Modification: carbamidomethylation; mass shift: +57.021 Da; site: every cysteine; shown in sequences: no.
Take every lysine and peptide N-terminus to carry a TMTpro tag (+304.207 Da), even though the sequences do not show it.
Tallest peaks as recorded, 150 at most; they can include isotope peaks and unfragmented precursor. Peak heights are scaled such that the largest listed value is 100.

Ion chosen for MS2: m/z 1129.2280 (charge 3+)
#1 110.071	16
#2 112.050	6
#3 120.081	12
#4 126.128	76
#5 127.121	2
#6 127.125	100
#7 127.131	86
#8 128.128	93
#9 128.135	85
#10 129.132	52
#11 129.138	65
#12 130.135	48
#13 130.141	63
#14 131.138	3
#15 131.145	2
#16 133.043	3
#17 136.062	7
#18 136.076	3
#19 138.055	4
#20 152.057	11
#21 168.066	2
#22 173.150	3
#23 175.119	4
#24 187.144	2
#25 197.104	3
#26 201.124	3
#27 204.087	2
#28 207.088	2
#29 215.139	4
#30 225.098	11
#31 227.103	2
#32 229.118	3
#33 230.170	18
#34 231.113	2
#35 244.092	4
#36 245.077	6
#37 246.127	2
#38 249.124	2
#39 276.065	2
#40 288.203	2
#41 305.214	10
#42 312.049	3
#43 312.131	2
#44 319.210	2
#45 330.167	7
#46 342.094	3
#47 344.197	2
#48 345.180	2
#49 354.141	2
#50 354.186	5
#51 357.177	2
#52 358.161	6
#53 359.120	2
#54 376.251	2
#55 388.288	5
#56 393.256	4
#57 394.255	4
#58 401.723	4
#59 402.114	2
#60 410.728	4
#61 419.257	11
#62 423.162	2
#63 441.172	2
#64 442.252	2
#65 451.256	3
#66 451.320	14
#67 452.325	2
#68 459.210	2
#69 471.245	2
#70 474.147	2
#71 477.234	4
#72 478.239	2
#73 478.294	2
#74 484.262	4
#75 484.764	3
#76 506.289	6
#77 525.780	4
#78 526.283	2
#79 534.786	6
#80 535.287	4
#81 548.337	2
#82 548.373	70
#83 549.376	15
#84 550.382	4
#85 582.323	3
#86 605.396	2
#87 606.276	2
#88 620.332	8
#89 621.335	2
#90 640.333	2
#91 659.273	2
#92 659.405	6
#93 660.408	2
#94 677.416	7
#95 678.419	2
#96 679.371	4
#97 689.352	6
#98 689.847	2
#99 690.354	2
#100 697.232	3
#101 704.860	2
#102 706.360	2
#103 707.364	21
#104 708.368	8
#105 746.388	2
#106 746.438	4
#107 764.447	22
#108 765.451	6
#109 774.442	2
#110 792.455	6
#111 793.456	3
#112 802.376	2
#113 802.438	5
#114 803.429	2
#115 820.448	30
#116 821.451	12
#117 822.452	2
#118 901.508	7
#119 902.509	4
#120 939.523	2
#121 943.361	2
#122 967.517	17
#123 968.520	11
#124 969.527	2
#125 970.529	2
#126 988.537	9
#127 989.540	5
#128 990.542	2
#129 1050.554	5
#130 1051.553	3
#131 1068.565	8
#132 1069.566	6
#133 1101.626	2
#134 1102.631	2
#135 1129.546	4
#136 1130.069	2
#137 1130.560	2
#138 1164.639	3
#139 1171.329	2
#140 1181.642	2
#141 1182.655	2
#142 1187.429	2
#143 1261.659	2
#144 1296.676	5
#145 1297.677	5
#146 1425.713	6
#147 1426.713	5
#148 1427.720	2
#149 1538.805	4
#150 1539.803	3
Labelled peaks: Imm-H = 110.071, Imm-F = 120.081, tag reporter = 126.128, tag reporter = 127.121, tag reporter = 127.125, tag reporter = 127.131, tag reporter = 128.128, tag reporter = 128.135, tag reporter = 129.132, tag reporter = 129.138, tag reporter = 130.135, tag reporter = 130.141, tag reporter = 131.138, tag reporter = 131.145, Imm-C(cam) = 133.043, int(TL-CO) = 187.144, int(SH-CO) = 197.104, int(SL) = 201.124, int(SH-H2O) = 207.088, int(TL) = 215.139, int(SH) = 225.098, int(EP) = 227.103, int(LD) = 229.118, int(FT-H2O) = 231.113, int(DQ) = 244.092, int(DE) = 245.077, int(FT) = 249.124, int(DC) = 276.065, tag ion = 305.214, int(SHS) = 312.131, int(TLD) = 330.167, int(HSE) = 354.141, int(IDQ) = 357.177, int(LDE) = 358.161, int(DQD) = 359.120, b1+ = 419.257, int(SHSE) = 441.172, y5-H2O++ = 442.252, y5++ = 451.256, y1+ = 451.320, y1+ 13C = 452.325, int(TLDE) = 459.210, int(LDEL) = 471.245, int(DQDD) = 474.147, int(FTLD) = 477.234, int(FTLD) 13C = 478.239, a2+ = 478.294, b2+ = 506.289, y2+ = 548.373, y2+ 13C = 549.376, y2+ 13C2 = 550.382, b3+ = 620.332, b3+ 13C = 621.335, y3-H2O+ = 659.405, y3-H2O+ 13C = 660.408, y3+ = 677.416, y3+ 13C = 678.419, a4+ = 679.371, b4-H2O+ = 689.352, b4-H2O+ 13C = 690.354, b4+ = 707.364, b4+ 13C = 708.368, y4-H2O+ = 746.438, y4+ = 764.447, y4+ 13C = 765.451, a5+ = 792.455, a5+ 13C = 793.456, b5-H2O+ = 802.438, b5-NH3+ = 803.429, b5+ = 820.448, b5+ 13C = 821.451, b5+ 13C2 = 822.452, y5+ = 901.508, y5+ 13C = 902.509, a6+ = 939.523, b6+ = 967.517, b6+ 13C = 968.520, b6+ 13C2 = 969.527, y6-H2O+ = 970.529, y6+ = 988.537, y6+ 13C = 989.540, y6+ 13C2 = 990.542, b7-H2O+ = 1050.554, b7-H2O+ 13C = 1051.553, b7+ = 1068.565, b7+ 13C = 1069.566, y7+ = 1101.626, y7+ 13C = 1102.631, b8+ = 1181.642, b8+ 13C = 1182.655, y8+ = 1261.659, b9+ = 1296.676, b9+ 13C = 1297.677, b10+ = 1425.713, b10+ 13C = 1426.713, b10+ 13C2 = 1427.720, b11+ = 1538.805, b11+ 13C = 1539.803
Interpretation: NSNSLFTLDELIDQDDCISHSEPK
P(correct): 0.99
Molecular formula: C132[13C]14H231N33[15N]4O52S
Monoisotopic mass: 3384.6641 Da
Error: -0.6 ppm
Explained intensity: 88%
Bond coverage: 19 of 23
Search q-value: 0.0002
Taxon: Homo sapiens
Measured neutral mass: 3384.662 Da
Residues whose order the peaks leave open: I12-D16

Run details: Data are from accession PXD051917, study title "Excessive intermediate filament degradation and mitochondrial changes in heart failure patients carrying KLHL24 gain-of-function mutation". Taxon: Homo sapiens. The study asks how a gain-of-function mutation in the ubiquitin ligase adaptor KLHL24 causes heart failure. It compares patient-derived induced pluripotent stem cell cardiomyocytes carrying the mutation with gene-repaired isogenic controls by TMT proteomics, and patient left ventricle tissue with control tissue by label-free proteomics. Digestion: trypsin. The measurements used Orbitrap Exploris 480 as the mass spectrometer and HCD for fragmentation.